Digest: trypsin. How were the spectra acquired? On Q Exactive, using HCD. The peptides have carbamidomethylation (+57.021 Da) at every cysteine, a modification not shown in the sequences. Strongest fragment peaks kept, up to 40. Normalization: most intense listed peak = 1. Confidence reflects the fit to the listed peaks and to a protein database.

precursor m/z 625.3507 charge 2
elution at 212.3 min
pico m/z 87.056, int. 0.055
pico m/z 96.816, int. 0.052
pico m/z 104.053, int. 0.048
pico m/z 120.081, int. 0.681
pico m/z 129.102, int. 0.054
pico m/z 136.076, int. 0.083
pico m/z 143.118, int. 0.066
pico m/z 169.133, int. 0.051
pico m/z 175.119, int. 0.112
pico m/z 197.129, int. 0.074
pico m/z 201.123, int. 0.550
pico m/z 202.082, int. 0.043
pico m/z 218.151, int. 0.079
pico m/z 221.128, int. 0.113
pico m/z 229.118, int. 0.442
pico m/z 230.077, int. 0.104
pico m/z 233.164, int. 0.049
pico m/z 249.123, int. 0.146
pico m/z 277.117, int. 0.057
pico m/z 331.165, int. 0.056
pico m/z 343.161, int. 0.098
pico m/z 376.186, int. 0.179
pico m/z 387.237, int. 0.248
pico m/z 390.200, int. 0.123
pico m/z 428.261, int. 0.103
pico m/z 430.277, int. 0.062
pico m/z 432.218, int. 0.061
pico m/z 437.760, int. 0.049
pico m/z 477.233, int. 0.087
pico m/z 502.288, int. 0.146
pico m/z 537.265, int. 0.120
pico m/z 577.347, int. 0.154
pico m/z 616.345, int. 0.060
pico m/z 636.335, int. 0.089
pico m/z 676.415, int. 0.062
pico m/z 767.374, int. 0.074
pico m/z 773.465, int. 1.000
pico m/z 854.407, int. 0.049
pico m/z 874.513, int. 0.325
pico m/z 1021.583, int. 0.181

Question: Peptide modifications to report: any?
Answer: No, there is none to report.

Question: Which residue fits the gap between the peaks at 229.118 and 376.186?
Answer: The peaks are 147.068 apart, matching phenylalanine (F) with residue mass 147.068.

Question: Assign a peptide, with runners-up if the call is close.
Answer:
* DLFTPVFAIAR | very high, 99%

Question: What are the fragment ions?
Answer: imm(F) = 120.081; internal PV-CO = 169.133; y1 = 175.119; internal PV = 197.129; a2 = 201.123; internal FT-CO = 221.128; b2 = 229.118; internal FT = 249.123; b3 = 376.186; y7++ = 387.237; y4 = 430.277; y8++ = 437.760; b4 = 477.233; y9-H2O++ = 502.288; y5 = 577.347; p-H2O++ = 616.345; y6 = 676.415; y7 = 773.465; y8 = 874.513; y9 = 1021.583
Probable co-eluting peptide: NDLFELANTSMVFGDAK, 3+, precursor 624.63. Ions: y2 = 218.151; b2 = 230.077; b3 = 343.161; y4 = 390.200; y5 = 537.265; y6 = 636.335; y7 = 767.374; y8 = 854.407